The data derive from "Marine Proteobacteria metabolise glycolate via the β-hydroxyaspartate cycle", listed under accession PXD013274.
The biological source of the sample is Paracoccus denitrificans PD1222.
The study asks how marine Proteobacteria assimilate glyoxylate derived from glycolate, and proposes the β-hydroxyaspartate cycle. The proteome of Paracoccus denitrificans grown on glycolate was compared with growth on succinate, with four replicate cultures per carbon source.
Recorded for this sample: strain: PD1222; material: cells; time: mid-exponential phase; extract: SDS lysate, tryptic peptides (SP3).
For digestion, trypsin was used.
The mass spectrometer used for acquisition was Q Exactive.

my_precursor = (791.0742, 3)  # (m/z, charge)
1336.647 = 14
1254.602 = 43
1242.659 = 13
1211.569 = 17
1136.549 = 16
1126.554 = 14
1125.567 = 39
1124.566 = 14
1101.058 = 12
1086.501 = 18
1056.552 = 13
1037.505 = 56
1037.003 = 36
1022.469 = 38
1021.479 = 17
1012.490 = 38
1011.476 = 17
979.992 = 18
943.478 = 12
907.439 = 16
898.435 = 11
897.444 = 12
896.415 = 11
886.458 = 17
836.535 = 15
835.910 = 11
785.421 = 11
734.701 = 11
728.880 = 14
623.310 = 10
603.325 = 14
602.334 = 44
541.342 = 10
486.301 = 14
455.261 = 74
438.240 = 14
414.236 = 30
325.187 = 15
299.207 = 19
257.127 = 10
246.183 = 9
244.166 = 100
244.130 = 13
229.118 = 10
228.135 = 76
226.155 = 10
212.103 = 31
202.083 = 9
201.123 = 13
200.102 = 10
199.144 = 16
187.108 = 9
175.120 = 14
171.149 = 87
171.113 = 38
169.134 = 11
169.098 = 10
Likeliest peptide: GIKDWSDLARDDVQAVFPNPK
Match confidence: 99%
Modifications: none
Calculated mass: 2370.1968 Da
Error: +1.7 ppm
Bond coverage: 10 of 20
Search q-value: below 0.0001
Source protein: Sulfate ABC transporter, periplasmic sulfate-binding protein (Pden_1798, A1B301)
Organism: Paracoccus denitrificans
Peak labels:
1336.647 = 14 "unknown"
1254.602 = 43 "unknown"
1242.659 = 13 "unknown"
1211.569 = 17 "unknown"
1136.549 = 16 "unknown"
1126.554 = 14 "unknown"
1125.567 = 39 "b10-NH3"
1124.566 = 14 "b10-H2O"
1101.058 = 12 "y19²⁺"
1086.501 = 18 "unknown"
1056.552 = 13 "unknown"
1037.505 = 56 "y18²⁺ 13C"
1037.003 = 36 "y18²⁺"
1022.469 = 38 "unknown"
1021.479 = 17 "unknown"
1012.490 = 38 "unknown"
1011.476 = 17 "unknown"
979.992 = 18 "unknown"
943.478 = 12 "unknown"
907.439 = 16 "unknown"
898.435 = 11 "b8-NH3"
897.444 = 12 "b8-H2O"
896.415 = 11 "unknown"
886.458 = 17 "y16²⁺"
836.535 = 15 "unknown"
835.910 = 11 "b15²⁺"
785.421 = 11 "y14²⁺"
734.701 = 11 "unknown"
728.880 = 14 "y13²⁺"
623.310 = 10 "unknown"
603.325 = 14 "unknown"
602.334 = 44 "y5"
541.342 = 10 "unknown"
486.301 = 14 "unknown"
455.261 = 74 "y4"
438.240 = 14 "y4-NH3"
414.236 = 30 "b4"
325.187 = 15 "unknown"
299.207 = 19 "b3"
257.127 = 10 "unknown"
246.183 = 9 "unknown"
244.166 = 100 "y2"
244.130 = 13 "internal KD"
229.118 = 10 "internal DL"
228.135 = 76 "y4²⁺"
226.155 = 10 "y2-H2O"
212.103 = 31 "internal PN"
202.083 = 9 "unknown"
201.123 = 13 "internal DL-CO"
200.102 = 10 "internal QA"
199.144 = 16 "unknown"
187.108 = 9 "unknown"
175.120 = 14 "unknown"
171.149 = 87 "unknown"
171.113 = 38 "b2"
169.134 = 11 "unknown"
169.098 = 10 "unknown"